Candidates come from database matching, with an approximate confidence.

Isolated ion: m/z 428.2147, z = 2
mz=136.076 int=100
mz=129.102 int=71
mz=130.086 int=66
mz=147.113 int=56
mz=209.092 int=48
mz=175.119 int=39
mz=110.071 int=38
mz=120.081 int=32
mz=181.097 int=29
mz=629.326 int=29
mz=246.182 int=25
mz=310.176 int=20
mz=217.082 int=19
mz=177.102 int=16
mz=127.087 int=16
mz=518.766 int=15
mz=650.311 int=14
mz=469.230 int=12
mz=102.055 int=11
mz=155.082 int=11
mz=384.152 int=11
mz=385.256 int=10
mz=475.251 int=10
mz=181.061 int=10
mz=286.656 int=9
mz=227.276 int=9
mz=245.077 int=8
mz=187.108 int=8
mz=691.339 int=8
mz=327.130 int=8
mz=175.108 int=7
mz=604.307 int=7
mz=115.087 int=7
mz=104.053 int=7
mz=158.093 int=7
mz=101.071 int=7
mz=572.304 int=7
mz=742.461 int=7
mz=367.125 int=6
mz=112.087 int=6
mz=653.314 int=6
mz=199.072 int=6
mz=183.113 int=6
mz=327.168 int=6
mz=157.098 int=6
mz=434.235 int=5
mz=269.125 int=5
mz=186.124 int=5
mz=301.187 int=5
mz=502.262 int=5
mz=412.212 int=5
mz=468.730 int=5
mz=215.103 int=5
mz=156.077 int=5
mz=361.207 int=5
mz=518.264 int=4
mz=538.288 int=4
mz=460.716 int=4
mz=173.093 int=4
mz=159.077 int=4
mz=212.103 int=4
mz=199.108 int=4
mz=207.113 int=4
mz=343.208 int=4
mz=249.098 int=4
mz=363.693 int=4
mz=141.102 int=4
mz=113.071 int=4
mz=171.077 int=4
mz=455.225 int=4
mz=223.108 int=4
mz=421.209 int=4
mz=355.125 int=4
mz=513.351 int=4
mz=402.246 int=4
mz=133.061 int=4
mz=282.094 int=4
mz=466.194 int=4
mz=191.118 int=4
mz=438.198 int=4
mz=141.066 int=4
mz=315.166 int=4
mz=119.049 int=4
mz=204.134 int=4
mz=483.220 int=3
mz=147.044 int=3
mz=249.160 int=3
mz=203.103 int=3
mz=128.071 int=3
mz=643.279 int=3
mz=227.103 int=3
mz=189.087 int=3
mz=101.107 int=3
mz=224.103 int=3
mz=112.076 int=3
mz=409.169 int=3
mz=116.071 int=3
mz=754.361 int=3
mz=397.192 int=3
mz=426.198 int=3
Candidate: EPGPNDVK
Assignment confidence: firm
Elemental formula: C36H58N10O14; Calculated monoisotopic mass: 854.4134 Da; Precursor error: +1.7 ppm; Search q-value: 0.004; Order not shown by the fragments: none
Peaks accounted for: y1-H2O at 129.102; y1-NH3 at 130.086; y1 at 147.113; b2-H2O at 209.092; y6 at 629.326; y2 at 246.182; a1 at 102.055; int GPND at 384.152; y4 at 475.251; y5^2 at 286.656; int PND at 327.130; y5 at 572.304; int GPN at 269.125; y3 at 361.207; a2 at 199.108; y7^2 at 363.693; y6^2 at 315.166; b2 at 227.103; imm. K at 101.107; int PNDV at 426.198

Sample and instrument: enzyme=trypsin. Fragmentation mode: HCD.